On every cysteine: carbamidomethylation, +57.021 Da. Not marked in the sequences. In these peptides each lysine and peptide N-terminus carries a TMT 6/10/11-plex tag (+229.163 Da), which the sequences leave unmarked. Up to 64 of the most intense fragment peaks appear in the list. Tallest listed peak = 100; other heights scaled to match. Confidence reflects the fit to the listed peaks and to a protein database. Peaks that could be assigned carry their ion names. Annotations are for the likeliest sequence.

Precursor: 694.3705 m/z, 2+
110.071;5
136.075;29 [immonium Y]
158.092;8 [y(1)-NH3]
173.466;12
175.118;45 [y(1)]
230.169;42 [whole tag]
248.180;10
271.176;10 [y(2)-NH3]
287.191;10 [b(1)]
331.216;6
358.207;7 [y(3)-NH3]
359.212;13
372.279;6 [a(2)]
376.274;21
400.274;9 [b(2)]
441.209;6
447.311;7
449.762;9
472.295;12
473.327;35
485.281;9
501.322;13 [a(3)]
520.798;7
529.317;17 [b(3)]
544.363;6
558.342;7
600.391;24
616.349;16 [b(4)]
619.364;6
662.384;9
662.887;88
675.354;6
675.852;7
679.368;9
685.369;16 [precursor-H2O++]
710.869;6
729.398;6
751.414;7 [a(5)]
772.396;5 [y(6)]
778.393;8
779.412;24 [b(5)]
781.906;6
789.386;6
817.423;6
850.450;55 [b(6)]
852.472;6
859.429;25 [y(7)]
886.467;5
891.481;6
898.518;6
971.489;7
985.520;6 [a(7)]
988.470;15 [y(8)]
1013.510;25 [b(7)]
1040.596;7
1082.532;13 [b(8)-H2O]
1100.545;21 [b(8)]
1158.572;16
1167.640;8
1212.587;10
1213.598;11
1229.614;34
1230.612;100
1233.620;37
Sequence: GLESYAYSLR
Estimated confidence: very strong, 99%
Modified residues: only the fixed ones; Elemental formula: C60[13C]4H99N14[15N]O19; Monoisotopic mass: 1386.7346 Da; Mass error: -5.9 ppm; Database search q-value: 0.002; Protein match: Heat shock protein 70-like protein (CTHT_0007430, G0RYP6); Residues: 540-549; Taxon: Chaetomium thermophilum; Neutral mass: 1386.726 Da; Termini: one end was not made by the enzyme

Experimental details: Taxon: Thermochaetoides thermophila. Conditions of this sample: strain: CGMCC 3.17990; material: mycelium; medium: CCM medium; time: 3 days growth; temperature: 30, 50 and 55 °C mixed in one TMT set; fraction: 11. Protein cleavage by trypsin. Spectra were acquired by HCD fragmentation; the instrument was Q Exactive Plus.